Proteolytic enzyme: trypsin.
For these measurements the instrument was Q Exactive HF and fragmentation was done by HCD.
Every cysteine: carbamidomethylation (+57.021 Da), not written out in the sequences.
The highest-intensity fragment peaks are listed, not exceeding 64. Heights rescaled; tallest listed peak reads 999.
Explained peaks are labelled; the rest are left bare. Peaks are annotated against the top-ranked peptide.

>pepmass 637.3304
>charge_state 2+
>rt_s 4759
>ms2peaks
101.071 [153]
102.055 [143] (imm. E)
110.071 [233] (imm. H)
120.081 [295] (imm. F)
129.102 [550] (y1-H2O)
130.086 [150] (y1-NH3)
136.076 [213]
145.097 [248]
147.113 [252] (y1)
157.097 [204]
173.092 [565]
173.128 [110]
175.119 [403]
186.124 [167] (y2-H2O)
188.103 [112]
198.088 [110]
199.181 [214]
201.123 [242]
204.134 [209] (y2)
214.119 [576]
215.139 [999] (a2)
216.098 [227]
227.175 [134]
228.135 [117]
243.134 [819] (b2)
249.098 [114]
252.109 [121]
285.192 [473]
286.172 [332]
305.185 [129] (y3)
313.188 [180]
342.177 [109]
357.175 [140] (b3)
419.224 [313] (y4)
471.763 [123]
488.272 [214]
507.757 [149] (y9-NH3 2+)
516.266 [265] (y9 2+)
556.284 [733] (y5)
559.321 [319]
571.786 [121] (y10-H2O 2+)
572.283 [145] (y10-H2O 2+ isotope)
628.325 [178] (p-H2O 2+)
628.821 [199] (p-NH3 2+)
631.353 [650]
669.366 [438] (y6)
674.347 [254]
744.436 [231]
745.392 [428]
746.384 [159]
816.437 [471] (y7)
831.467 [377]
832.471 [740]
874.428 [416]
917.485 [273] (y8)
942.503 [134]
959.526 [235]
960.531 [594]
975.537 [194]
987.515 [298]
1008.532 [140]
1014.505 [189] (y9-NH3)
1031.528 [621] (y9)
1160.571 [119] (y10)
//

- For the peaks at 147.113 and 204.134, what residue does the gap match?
  The two peaks differ by 57.021; this matches glycine (G), residue mass 57.021.

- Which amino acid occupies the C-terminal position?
  Lysine, symbol K.

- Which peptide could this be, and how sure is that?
  LENTFIHNTGK [99%]

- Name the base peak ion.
  Ion a2 is the peak at m/z 215.139: the first 2 residues (LE), charge 1+, minus CO.

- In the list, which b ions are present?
  b2 and b3.

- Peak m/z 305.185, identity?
  m/z 305.185 is y3: the last 3 residues (TGK), charge 1+.

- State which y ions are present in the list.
  y1, y2, y3, y4, y5, y6, y7, y8, y9 and y10.